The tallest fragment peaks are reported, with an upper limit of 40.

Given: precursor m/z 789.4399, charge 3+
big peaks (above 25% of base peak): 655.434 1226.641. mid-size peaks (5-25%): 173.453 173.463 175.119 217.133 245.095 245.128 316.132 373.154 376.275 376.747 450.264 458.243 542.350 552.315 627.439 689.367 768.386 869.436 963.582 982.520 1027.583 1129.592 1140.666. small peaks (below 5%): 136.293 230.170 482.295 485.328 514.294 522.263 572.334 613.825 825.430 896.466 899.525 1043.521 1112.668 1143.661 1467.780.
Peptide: (tmt)-IAAGLPM(ox)AGIPFLTTDLTYR
Confidence: 99%
Mods: a TMT 6/10/11-plex tag on the N-terminus and oxidation on M7
Elemental formula: C106[13C]4H177N24[15N]O30S
Monoisotopic mass: 2365.2918 Da
Matched intensity: 80%
Backbone bonds with an ion: 12 of 19
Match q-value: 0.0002
From protein: Transmembrane protein 126A (TMEM126A, Q9H061)
Taxon: Homo sapiens
Observed mass: 2365.298 Da
Order taken from the database: I1-A3, P6-M7, A8-G9, T15-D16, L17-Y19
Identified fragments:
m/z 175.119: y1
m/z 217.133: internal PF-CO
m/z 230.170: tag ion
m/z 245.095: internal PM(ox)
m/z 245.128: internal PF
m/z 316.132: internal PM(ox)A
m/z 373.154: internal PM(ox)AG
m/z 485.328: b3
m/z 542.350: b4
m/z 552.315: y4
m/z 613.825: y10^2+
m/z 627.439: a5
m/z 655.434: b5
m/z 768.386: y6
m/z 869.436: y7
m/z 899.525: b7
m/z 963.582: b9-CH4SO
m/z 982.520: y8
m/z 1027.583: b9
m/z 1112.668: a10
m/z 1129.592: y9
m/z 1140.666: b10
m/z 1226.641: y10
m/z 1467.780: y13

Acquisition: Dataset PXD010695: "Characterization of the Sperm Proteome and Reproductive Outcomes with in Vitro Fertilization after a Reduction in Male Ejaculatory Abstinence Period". Material from Homo sapiens was analysed. Experimental condition: material: sperm from semen; clinical group: normal. Digestion protease: trypsin. Measured on Orbitrap Fusion (HCD).